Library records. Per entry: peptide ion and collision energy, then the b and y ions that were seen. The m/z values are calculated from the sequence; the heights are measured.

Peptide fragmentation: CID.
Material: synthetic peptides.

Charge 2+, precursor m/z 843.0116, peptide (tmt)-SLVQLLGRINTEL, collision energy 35
317.202	11	b1+
430.286	21	b2+
458.267	2	y8++
529.355	25	b3+
548.856	17	b8++
605.398	6	b9++
657.413	37	b4+
662.419	22	b10++
684.914	2	y12++
712.943	18	b11++
745.420	5	y6+
770.497	36	b5+
777.464	100	b12++
802.442	36	y7+
883.581	28	b6+
915.526	27	y8+
940.603	8	b7+
1028.610	23	y9+
1096.704	7	b8+
1156.668	31	y10+
1209.788	6	b9+
1255.737	24	y11+
1323.831	4	b10+
1368.821	13	y12+
1424.879	1	b11+

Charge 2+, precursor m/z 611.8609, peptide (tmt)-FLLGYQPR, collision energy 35
175.119	3	y1+
272.172	18	y2+
367.203	1	y6++
377.239	68	b1+
400.230	6	y3+
490.323	74	b2+
563.294	13	y4+
620.315	63	y5+
660.428	52	b4+
733.399	77	y6+
823.492	46	b5+
846.483	86	y7+
951.550	100	b6+
1048.603	6	b7+

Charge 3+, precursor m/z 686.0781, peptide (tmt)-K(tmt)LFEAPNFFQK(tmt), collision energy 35
294.218	3	b1++
350.760	8	b2++
376.276	26	y1+
424.294	19	b3++
488.815	69	b4++
504.334	40	y2+
505.287	33	y6++
524.334	100	b5++
540.806	8	y7++
572.860	17	b6++
587.428	6	b1+
629.882	72	b7++
651.403	51	y3+
700.512	2	b2+
703.416	50	b8++
776.950	31	b9++
798.471	22	y4+
840.979	17	b10++
847.581	5	b3+
912.514	12	y5+
976.623	19	b4+
1009.567	39	y6+
1047.660	40	b5+
1080.604	13	y7+
1209.646	4	y8+
1258.756	2	b7+
1356.715	2	y9+
1405.824	1	b8+

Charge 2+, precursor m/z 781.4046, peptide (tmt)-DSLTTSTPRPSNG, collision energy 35
277.114	1	y3+
345.197	48	b1+
374.167	19	y4+
432.229	24	b2+
530.268	5	y5+
545.313	30	b3+
594.825	64	b9++
609.310	8	y12++
627.321	45	y6+
643.351	2	b10++
646.361	24	b4+
686.867	6	b11++
728.369	100	y7+
743.889	36	b12++
747.409	25	b5+
815.401	31	y8+
834.441	21	b6+
916.448	40	y9+
935.488	41	b7+
1017.496	52	y10+
1032.541	2	b8+
1130.580	22	y11+
1188.642	6	b9+
1217.612	64	y12+

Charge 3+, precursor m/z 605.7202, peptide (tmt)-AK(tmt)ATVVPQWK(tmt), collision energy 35
365.255	2	b3++
376.276	5	y1+
394.237	20	y4++
415.779	8	b4++
443.771	2	y5++
465.313	36	b5++
493.305	2	y6++
514.847	100	b6++
562.355	16	y2+
563.373	7	b7++
627.403	5	b8++
690.414	3	y3+
720.442	3	b9++
787.466	47	y4+
830.550	10	b4+
886.535	3	y5+
929.618	3	b5+
985.603	1	y6+
1028.687	14	b6+

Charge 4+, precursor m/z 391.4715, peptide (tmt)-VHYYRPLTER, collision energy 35
175.119	3	y1+
233.652	21	b2++
304.162	2	y2+
308.177	2	y5++
315.184	2	b3++
316.847	2	b5+++
329.239	22	b1+
366.529	16	y8+++
386.227	4	y6++
386.892	1	b7+++
405.209	5	y3+
412.216	4	y9+++
420.575	4	b8+++
463.589	3	b9+++
466.298	28	b2+
467.759	58	y7++
474.766	2	b5++
518.293	1	y4+
549.291	100	y8++
615.346	2	y5+
630.359	1	b8++

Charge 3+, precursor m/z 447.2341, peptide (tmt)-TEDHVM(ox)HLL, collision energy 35
132.102	1	y1+
245.186	10	y2+
356.677	27	b4++
382.245	5	y3+
383.207	9	y6++
406.211	6	b5++
440.721	4	y7++
460.260	15	b2+
479.729	11	b6++
529.280	5	y4+
548.258	100	b7++
575.287	12	b3+
604.800	45	b8++
628.349	6	y5+
712.346	3	b4+
811.415	2	b5+
958.450	2	b6+

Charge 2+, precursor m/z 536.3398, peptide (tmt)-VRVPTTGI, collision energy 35
290.171	6	y3+
341.234	7	b4++
485.340	18	b2+
488.271	52	y5+
584.408	100	b3+
587.340	9	y6+
681.461	2	b4+
782.509	29	b5+
883.556	15	b6+
940.578	17	b7+

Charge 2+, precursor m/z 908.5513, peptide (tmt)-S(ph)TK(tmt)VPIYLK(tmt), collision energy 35
376.276	25	y1+
397.169	3	b1+
477.775	3	b4++
489.360	12	y2+
652.423	19	y3+
659.947	7	y7++
664.375	3	b7++
710.471	46	y8++
720.917	24	b8++
765.507	4	y4+
855.474	12	b3+
862.560	100	y5+
954.543	29	b4+
961.628	17	y6+
1164.679	5	b6+
1318.886	9	y7+
1327.743	3	b7+
1419.934	10	y8+
1440.827	6	b8+

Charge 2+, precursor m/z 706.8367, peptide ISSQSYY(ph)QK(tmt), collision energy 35
201.123	1	b2+
288.155	2	b3+
376.276	54	y1+
416.214	15	b4+
455.717	7	y4++
499.233	16	y5++
503.246	11	b5+
504.334	57	y2+
563.263	19	y6++
606.779	87	y7++
650.295	17	y8++
666.309	25	b6+
747.364	98	y3+
909.339	11	b7+
910.427	74	y4+
997.459	100	y5+
1037.398	15	b8+
1125.518	1	y6+
1212.550	3	y7+

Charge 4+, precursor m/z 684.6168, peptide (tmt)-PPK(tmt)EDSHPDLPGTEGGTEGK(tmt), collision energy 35
332.197	2	y4++
360.708	1	y5++
376.276	7	y1+
417.236	2	b7+++
433.297	41	y2+
453.740	2	y7++
487.929	6	b9+++
504.264	1	y8++
513.305	8	b5++
525.624	10	b10+++
556.821	1	b6++
557.975	7	b11+++
562.340	19	y3+
570.955	2	y15+++
576.982	3	b12+++
581.301	13	y10++
610.665	5	b13+++
625.351	17	b7++
637.843	2	y11++
652.311	7	y17+++
653.679	53	b14+++
663.387	23	y4+
672.686	14	b15+++
673.877	3	b8++
691.693	12	b16+++
725.376	15	b17+++
731.391	12	b9++
743.883	4	y13++
768.390	100	b18+++
777.430	8	y6+
781.534	4	b3+
787.933	35	b10++
836.459	1	b11++
855.928	2	y15++
864.970	3	b12++
906.473	5	y7+
915.494	3	b13++
980.015	13	b14++
1008.526	7	b15++
1025.603	1	b5+
1037.036	9	b16++
1087.560	2	b17++

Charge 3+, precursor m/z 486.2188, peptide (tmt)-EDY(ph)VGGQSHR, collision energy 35
156.593	4	y2++
175.119	32	y1+
200.109	6	y3++
264.138	3	y4++
292.649	22	y5++
312.178	38	y2+
321.159	55	y6++
359.213	13	b1+
370.694	13	y7++
399.210	58	y3+
474.240	81	b2+
527.268	17	y4+
549.722	6	y9++
584.290	43	y5+
641.311	100	y6+
641.769	43	b9++
717.269	68	b3+
740.380	1	y7+
816.338	35	b4+
873.359	29	b5+
930.381	7	b6+
1058.439	3	b7+

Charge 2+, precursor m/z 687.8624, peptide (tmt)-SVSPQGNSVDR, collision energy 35
290.146	3	y2+
317.202	30	b1+
388.188	15	y7++
389.214	3	y3+
416.271	38	b2+
436.715	2	y8++
476.246	9	y4+
480.231	3	y9++
503.303	58	b3+
590.289	4	y5+
600.355	2	b4+
647.311	15	y6+
728.414	27	b5+
775.369	4	y7+
785.435	11	b6+
872.422	63	y8+
899.478	17	b7+
959.454	58	y9+
986.510	9	b8+
1058.522	24	y10+
1085.579	12	b9+
1200.606	100	b10+

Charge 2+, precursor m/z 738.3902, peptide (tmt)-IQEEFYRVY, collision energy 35
281.150	1	y2+
343.254	11	b1+
437.251	2	y3+
471.313	8	b2+
598.319	100	b7++
600.355	21	b3+
647.853	23	b8++
747.382	19	y5+
876.466	44	b5+
1005.468	9	y7+
1039.530	10	b6+
1133.526	23	y8+